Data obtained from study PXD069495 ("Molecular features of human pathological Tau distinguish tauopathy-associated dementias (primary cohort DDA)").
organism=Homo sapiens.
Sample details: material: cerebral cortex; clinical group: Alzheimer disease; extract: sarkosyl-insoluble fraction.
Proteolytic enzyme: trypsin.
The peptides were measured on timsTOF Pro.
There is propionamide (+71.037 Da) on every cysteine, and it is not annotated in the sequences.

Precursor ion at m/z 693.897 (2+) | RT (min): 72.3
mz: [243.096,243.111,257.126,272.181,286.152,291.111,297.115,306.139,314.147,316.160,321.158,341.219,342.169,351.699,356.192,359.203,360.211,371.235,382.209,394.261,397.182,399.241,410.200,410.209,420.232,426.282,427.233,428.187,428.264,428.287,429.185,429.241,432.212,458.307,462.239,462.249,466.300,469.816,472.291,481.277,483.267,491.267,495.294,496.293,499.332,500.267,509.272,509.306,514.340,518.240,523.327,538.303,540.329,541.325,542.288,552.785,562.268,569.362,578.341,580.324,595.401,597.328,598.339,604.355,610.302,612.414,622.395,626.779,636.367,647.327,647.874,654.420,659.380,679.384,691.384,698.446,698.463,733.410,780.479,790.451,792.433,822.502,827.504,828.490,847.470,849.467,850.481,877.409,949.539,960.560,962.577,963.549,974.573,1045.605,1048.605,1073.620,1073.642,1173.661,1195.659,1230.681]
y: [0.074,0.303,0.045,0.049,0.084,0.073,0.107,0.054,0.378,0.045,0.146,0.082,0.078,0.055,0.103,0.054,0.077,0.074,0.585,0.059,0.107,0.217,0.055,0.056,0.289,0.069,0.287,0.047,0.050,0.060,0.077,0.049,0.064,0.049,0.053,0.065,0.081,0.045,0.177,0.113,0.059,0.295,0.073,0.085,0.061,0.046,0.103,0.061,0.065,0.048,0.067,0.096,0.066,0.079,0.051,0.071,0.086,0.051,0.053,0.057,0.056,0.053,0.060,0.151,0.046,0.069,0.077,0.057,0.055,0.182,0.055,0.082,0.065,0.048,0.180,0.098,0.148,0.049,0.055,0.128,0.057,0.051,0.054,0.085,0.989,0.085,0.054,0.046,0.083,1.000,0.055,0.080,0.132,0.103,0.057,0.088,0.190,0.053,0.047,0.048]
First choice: GANAILGVSLAVCK
ID confidence: 99%
Other possibilities: none found
Modified residues: only the fixed ones | Elemental formula: C60H107N17O18S | Matched intensity: 44% | Order taken from the database: G1-N3, C13-K14
Peak labels: [(321.16, "y2"), (420.23, "y3"), (491.27, "y4"), (604.36, "y5"), (691.38, "y6"), (790.45, "y7"), (847.47, "y8"), (960.56, "y9"), (1073.64, "y10"), (243.11, "b3"), (314.15, "b4"), (427.23, "b5"), (597.33, "b7"), (297.12, "b4-NH3"), (410.20, "b5-NH3"), (679.38, "b8-NH3"), (949.54, "b11-H2O"), (1048.61, "b12-H2O"), (286.15, "a4"), (257.13, "internal ANA")]